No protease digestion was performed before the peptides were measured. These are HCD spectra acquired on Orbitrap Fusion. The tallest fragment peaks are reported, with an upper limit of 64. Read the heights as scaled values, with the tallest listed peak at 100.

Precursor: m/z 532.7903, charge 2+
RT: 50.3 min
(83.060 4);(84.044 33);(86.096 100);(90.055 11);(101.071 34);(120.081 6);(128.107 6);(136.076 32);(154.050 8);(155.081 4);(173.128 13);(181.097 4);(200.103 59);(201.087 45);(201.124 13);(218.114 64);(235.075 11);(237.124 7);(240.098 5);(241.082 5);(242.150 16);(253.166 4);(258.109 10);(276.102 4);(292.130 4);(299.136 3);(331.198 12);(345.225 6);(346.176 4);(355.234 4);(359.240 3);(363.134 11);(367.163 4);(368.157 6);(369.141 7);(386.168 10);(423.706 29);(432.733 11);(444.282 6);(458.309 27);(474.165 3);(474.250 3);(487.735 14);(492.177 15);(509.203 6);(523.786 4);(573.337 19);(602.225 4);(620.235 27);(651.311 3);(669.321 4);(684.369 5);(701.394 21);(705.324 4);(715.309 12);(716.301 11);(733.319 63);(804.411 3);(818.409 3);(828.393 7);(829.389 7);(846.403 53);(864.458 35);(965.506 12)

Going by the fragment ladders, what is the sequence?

The neutral mass calculated from the precursor m/z 532.7903 and charge 2+ is 1063.566 Da.

y ladder, read from the C-terminal end, beginning with water plus a proton (19.018):
y 345.225: +326.207 = a gap (residues unknown)
y 458.309: +113.084 = L/I
y 573.337: +115.028 = D
y 701.394: +128.057 = Q
y 864.458: +163.064 = Y
y 965.506: +101.048 = T
Taking the last y ion from MH+ leaves 99.07 = V

Combined: VTYQDL[326.207]. These steps give only the mass of each gap. I and L are not distinguished.

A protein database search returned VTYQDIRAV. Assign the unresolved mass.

326.207: RAV, 326.207 by calculation
Its calculated mass is 1063.566 Da, and the precursor gives 1063.566.

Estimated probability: 0.99
Assignments: 84.044: Imm-Q-NH3; 86.096: Imm-L/I; 101.071: Imm-Q; 136.076: Imm-Y; 173.128: a2; 201.124: b2; 345.225: y3; 346.176: b3-H2O; 432.733: y7++; 458.309: y4; 474.250: b8++; 523.786: precursor-H2O++; 573.337: y5; 684.369: y6-NH3; 701.394: y6; 864.458: y7; 965.506: y8
Likely also present: SM(+15.99)QEQLIQA, 2+, precursor 532.26. Ions: 90.055: y1; 218.114: y2; 235.075: b2; 331.198: y3; 363.134: b3; 444.282: y4; 492.177: b4; 620.235: b5; 733.319: b6; 846.403: b7